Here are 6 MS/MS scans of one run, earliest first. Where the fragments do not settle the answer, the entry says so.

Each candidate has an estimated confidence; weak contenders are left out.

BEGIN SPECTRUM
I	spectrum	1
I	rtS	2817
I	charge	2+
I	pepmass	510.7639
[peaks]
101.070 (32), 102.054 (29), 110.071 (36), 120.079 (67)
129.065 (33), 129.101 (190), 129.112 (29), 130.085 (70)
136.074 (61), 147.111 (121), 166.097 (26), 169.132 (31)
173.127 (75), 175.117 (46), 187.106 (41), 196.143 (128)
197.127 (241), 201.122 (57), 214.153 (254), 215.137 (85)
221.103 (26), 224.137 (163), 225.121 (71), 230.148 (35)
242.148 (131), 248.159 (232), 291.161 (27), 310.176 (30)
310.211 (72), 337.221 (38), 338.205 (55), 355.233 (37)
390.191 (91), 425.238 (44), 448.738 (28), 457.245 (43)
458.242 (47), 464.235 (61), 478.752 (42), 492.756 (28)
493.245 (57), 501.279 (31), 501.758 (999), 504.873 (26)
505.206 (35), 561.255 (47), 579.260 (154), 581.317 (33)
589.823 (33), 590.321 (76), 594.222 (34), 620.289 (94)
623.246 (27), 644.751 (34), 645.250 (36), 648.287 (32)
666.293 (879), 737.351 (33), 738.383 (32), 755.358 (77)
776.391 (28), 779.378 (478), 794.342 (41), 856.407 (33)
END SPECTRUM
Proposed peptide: QLISS(+27.99)SETK (fairly high, 85%)
PTMs: formylation on S5; Precursor mass error: -0.3 ppm; Intensity explained: 71%; Order not fixed by the main ion series: Q1-L2, S6-E7
Labelled peaks:
m/z 501.758: precursor-H2O²⁺
m/z 666.293: y6
m/z 779.378: y7
m/z 214.153: a2
m/z 248.159: y2
m/z 129.101: y1-H2O
m/z 224.137: b2-H2O
m/z 579.260: y5
m/z 242.148: b2
m/z 147.111: y1
m/z 390.191: y7²⁺
m/z 755.358: b7-H2O
m/z 173.127: internal IS-CO
m/z 225.121: b2-NH3
m/z 130.085: y1-NH3
m/z 464.235: y4
m/z 201.122: internal IS
m/z 338.205: b3-NH3
m/z 561.255: y5-H2O
m/z 425.238: b4-NH3
m/z 337.221: b3-H2O
m/z 355.233: b3
m/z 230.148: y2-H2O
m/z 856.407: b8-H2O
m/z 648.287: y6-H2O
m/z 101.070: a1
m/z 102.054: immonium E

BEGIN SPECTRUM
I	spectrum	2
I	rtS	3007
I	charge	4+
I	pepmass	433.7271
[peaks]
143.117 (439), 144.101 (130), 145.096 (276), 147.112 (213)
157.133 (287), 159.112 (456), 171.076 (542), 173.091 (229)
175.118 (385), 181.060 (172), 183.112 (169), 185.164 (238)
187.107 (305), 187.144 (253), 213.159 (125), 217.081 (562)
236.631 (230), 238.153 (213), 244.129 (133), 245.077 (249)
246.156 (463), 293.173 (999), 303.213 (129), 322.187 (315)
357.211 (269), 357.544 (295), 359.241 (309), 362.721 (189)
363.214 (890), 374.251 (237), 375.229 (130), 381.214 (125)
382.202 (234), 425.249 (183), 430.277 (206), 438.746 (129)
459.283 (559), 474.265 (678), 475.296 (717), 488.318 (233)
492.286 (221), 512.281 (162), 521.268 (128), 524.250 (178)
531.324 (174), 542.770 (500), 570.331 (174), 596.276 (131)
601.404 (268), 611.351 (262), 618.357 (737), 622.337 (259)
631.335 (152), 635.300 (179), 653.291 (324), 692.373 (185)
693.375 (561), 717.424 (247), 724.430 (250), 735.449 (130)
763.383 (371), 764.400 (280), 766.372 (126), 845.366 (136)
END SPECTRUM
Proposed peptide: AVNKGEDDK(+58.01)VSTALAR (low, 40%); alternatively AVNK(+58.01)GEDDKVSTALAR (very low, 30%)
Same sequence; the site is what is uncertain.
Labelled peaks under the best match:
m/z 618.357: y6
m/z 246.156: y2
m/z 143.117: a2
m/z 175.118: y1
m/z 359.241: y3
m/z 717.424: y7
m/z 430.277: y4
m/z 531.324: y5
m/z 521.268: y14³⁺

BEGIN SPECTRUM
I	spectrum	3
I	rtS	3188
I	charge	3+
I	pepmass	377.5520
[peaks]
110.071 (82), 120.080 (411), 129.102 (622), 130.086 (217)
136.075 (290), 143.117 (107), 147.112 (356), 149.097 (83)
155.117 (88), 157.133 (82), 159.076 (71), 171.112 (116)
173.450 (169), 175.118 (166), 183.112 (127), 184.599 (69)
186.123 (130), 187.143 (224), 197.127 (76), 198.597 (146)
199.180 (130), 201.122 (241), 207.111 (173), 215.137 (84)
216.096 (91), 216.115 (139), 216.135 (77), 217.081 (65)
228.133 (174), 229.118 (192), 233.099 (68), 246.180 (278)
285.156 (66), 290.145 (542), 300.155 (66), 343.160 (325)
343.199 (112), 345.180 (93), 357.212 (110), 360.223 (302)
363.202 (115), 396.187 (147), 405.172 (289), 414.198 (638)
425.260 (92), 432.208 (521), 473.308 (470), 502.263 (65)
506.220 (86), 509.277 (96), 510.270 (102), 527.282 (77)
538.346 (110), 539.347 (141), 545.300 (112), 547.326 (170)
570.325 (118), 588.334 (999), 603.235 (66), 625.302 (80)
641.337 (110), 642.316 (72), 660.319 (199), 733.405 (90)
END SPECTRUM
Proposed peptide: ILGNGELTK(+58.01)K (very low, 30%)
Labelled peaks:
m/z 129.102: y1-H2O
m/z 147.112: y1
m/z 130.086: y1-NH3
m/z 199.180: a2
m/z 509.277: y9²⁺
m/z 733.405: y6

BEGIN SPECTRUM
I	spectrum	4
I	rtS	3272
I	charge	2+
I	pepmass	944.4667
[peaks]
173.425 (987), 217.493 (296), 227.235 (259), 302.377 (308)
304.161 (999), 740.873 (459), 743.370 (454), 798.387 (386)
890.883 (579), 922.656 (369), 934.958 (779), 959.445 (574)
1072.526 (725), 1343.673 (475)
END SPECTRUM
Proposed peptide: YKDHGTIISEPVQDER selected as M+1 (fairly high, 90%)
PTMs: none; Intensity explained: 63%; Protein: Lrp/AsnC family transcriptional regulator (WMQ36_11860, A0ABV1D5I7); Order not fixed by the main ion series: Y1-K2, G5-I7, S9-E10, P11-D14, E15-R16
Labelled peaks:
m/z 304.161: y2
m/z 934.958: precursor-H2O²⁺
m/z 1072.526: y9
m/z 959.445: y8
m/z 1343.673: y12
m/z 740.873: y13²⁺
m/z 743.370: y6
m/z 798.387: y14²⁺

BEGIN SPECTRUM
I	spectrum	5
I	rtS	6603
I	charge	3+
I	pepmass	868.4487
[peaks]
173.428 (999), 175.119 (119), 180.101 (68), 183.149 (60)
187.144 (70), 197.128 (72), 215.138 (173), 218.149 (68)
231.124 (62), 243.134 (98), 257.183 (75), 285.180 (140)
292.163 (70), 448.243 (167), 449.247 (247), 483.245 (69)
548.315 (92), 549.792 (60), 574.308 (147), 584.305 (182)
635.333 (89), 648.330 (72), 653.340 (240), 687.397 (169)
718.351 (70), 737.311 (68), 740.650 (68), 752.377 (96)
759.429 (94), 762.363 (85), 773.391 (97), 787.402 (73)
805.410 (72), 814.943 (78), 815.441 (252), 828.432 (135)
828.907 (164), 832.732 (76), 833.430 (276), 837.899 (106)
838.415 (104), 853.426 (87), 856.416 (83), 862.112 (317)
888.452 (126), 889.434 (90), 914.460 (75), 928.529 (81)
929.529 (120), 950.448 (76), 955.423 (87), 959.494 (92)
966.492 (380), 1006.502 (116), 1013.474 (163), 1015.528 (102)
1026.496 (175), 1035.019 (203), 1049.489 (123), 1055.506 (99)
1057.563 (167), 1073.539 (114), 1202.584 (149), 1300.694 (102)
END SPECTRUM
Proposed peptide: ELYKHPEEYLDKEIQIGGWVR selected as M+1 (high, 99%)
PTMs: none; Intensity explained: 38%; Protein: Asparagine--tRNA ligase (asnS, A0AA41K510); Order not fixed by the main ion series: E1-L2, Y3-K4, P6-E8, Y9-L10, D11-K12, G17-V20
Labelled peaks:
m/z 966.492: y16²⁺
m/z 862.112: precursor-H2O³⁺
m/z 815.441: y7
m/z 653.340: b5-H2O
m/z 1035.019: y17²⁺
m/z 1026.496: b8
m/z 215.138: a2
m/z 687.397: y6
m/z 1057.563: y9
m/z 828.907: b13-H2O²⁺
m/z 574.308: y5
m/z 929.529: y8+i
m/z 175.119: y1
m/z 1006.502: b16-NH3²⁺
m/z 837.899: b13²⁺
m/z 1300.694: y11
m/z 243.134: b2
m/z 773.391: b12²⁺
m/z 928.529: y8
m/z 787.402: y19³⁺

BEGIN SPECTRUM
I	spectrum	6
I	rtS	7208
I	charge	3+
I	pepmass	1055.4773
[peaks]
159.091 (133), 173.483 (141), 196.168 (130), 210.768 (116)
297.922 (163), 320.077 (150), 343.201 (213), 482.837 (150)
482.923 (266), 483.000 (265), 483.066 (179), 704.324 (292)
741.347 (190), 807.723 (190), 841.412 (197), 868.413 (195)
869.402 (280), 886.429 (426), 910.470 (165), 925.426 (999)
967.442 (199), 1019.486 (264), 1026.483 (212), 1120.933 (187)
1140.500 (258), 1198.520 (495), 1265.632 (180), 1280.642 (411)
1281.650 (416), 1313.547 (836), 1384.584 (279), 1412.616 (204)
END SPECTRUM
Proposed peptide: VSAQEGNSLPVSAFSDYVDGS(+27.99)TPSGSSAYEK (low, 40%)
Labelled peaks:
m/z 925.426: y9
m/z 1313.547: y13
m/z 1198.520: y12
m/z 886.429: b9
m/z 869.402: b9-NH3
m/z 1026.483: y10
m/z 1412.616: y14
m/z 868.413: b9-H2O
m/z 741.347: y7

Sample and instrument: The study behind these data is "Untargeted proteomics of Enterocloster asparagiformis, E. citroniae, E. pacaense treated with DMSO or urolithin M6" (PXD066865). Anaerobic cultures treated 4 h with 50 µM urolithin M6 or DMSO; cells pelleted, PBS-washed, sonicated in Tris/NaCl lysis buffer with protease inhibitors; soluble proteins analysed by untargeted LC-MS/MS on an Orbitrap Fusion. Conditions of this sample: material: cell lysate; treatment: vehicle (DMSO); time: 4 h. Proteolysis was carried out with trypsin. Data were collected on Orbitrap Fusion.